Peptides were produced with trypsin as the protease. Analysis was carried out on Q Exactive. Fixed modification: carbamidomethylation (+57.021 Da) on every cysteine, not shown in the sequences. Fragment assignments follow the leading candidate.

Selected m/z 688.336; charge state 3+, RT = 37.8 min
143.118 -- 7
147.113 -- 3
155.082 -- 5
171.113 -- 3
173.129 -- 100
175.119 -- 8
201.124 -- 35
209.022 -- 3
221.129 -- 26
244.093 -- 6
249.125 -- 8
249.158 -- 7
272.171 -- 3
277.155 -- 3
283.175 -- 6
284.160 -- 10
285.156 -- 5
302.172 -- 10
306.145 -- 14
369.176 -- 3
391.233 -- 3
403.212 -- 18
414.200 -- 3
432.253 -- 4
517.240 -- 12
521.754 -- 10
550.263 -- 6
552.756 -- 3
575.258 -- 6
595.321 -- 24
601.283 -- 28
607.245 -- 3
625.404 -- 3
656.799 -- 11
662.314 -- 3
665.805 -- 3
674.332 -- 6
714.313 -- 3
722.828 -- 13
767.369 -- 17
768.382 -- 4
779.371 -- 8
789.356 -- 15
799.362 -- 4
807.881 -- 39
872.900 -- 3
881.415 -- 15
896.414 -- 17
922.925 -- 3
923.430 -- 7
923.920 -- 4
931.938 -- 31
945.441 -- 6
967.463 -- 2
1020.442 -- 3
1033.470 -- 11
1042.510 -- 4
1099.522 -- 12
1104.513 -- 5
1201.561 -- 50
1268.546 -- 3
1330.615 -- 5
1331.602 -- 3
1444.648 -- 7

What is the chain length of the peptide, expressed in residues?
Residues: 19.

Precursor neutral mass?
2061.986 Da, found by subtracting 1.00728 from the m/z and multiplying the difference by 3.

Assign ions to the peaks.
mz,ion
143.12,internal-GL-CO
171.11,internal-GL
173.13,a2
175.12,y1
201.12,b2
221.13,internal-TF-CO
244.09,internal-NE
249.13,internal-TF
284.16,b3-H2O
285.16,internal-GLN
302.17,b3
306.15,internal-TFG
414.20,internal-GLNE
432.25,y4
517.24,y9^2
552.76,y10^2
595.32,y5
601.28,y11^2
607.25,internal-PAHEGD
656.80,y12-H2O^2
665.81,y12^2
714.31,y13-NH3^2
722.83,y13^2
767.37,y7
779.37,y14^2
799.36,y15-NH3^2
807.88,y15^2
872.90,y16-NH3^2
881.42,y16^2
896.41,y8
922.93,y17-H2O^2
923.43,y17-NH3^2
931.94,y17^2
1033.47,y9
1104.51,y10
1201.56,y11
1330.62,y12
1444.65,y13

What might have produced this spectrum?
TVTFGLNEPAHEGDYGLSR
Confidence: almost certain, 99%
Lower-ranked matches: none